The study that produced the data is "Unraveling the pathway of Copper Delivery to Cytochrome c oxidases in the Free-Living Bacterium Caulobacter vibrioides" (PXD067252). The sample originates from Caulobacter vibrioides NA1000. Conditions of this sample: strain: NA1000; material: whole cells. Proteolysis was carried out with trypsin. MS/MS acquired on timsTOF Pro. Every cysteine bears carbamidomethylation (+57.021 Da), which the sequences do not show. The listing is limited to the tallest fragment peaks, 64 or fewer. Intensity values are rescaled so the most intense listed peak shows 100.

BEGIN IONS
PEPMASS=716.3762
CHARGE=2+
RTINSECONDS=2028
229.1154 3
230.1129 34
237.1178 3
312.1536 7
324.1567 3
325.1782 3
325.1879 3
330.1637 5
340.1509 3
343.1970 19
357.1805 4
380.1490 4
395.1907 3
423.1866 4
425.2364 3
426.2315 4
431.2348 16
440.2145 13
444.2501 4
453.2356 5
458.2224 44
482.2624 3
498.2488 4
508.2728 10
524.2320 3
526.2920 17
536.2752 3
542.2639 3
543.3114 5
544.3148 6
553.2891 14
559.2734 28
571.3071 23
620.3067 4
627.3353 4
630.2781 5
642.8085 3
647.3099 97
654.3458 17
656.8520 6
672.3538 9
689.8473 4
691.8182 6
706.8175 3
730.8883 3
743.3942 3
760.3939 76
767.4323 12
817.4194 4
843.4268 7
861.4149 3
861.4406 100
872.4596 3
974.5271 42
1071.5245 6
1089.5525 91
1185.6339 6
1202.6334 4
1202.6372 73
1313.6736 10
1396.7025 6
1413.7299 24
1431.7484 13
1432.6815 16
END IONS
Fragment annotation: y8 at 861.4406, y6 at 647.3099, y10 at 1089.5525, y7 at 760.3939, y11 at 1202.6372, b4 at 458.2224, y9 at 974.5271, b2 at 230.1129, b5 at 571.3071, b3 at 343.1970, b6-H2O at 654.3458, y4 at 431.2348, b4-H2O at 440.2145, precursor at 1431.7484, b7-H2O at 767.4323, y12-NH3 at 1313.6736, b6 at 672.3538, internal DLT-H2O at 312.1536, y8-H2O at 843.4268, internal DLT at 330.1637, y6-NH3 at 630.2781, a5 at 543.3114, b3-H2O at 325.1879, y10-H2O++ at 536.2752, y5-H2O at 542.2639, y6++ at 324.1567
Match: TQIDLTLSENAAR, 0.65 or TQLDLTLSENAAR, 0.30
Leucine and isoleucine cannot be told apart here.